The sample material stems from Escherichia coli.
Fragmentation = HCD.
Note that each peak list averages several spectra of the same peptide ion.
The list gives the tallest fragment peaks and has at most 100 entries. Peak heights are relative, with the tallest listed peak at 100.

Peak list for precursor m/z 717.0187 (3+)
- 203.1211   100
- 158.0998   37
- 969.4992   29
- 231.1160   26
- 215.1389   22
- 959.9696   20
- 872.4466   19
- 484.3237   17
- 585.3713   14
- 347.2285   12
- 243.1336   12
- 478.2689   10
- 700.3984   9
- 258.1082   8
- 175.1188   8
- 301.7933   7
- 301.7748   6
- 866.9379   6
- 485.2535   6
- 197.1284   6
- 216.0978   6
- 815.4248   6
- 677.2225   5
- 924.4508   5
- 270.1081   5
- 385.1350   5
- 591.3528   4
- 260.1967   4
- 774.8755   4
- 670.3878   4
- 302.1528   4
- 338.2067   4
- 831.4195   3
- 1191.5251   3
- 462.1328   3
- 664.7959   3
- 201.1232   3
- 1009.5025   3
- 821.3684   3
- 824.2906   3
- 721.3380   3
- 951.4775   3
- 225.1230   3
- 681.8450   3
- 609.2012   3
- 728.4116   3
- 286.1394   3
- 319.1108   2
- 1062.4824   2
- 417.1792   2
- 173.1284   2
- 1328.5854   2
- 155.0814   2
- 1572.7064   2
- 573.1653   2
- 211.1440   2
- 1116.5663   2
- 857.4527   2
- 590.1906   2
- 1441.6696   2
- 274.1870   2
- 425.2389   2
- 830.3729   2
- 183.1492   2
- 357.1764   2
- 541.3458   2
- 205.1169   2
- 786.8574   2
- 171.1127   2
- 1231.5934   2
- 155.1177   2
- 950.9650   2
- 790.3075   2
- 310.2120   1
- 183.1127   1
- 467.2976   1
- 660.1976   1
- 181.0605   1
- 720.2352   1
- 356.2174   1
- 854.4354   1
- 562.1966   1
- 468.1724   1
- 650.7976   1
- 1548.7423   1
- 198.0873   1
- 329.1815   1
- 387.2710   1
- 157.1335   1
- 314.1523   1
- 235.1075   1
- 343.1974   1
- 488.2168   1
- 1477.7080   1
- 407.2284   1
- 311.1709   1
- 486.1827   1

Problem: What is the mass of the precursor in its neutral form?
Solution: (m/z − 1.00728) × 3 = 2148.034 Da.

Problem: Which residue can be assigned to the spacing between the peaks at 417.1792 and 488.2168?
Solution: A difference of 71.0376 is observed; it matches alanine (A), residue mass 71.0371.

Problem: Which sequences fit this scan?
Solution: MVADALADFSRDEHLMSLK
Estimated confidence: confident

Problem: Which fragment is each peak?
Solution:
ion	m/z
a2	203.1211
b2	231.1160
internal ADA	258.1082
y2	260.1967
internal VAD	286.1394
b3	302.1528
y3	347.2285
internal VADA	357.1764
b4	417.1792
y4	478.2689
b5	488.2168
y5	591.3528
y11²⁺	681.8450
y6	728.4116
y13²⁺	774.8755
y14²⁺	831.4195
y7	857.4527
y15²⁺	866.9379
y16²⁺	924.4508
y17-H2O²⁺	950.9650
y17-H2O²⁺ iso1	951.4775
y17²⁺	959.9696
y18²⁺	1009.5025
y12	1477.7080
y13	1548.7423

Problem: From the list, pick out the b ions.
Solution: b2, b3, b4 and b5.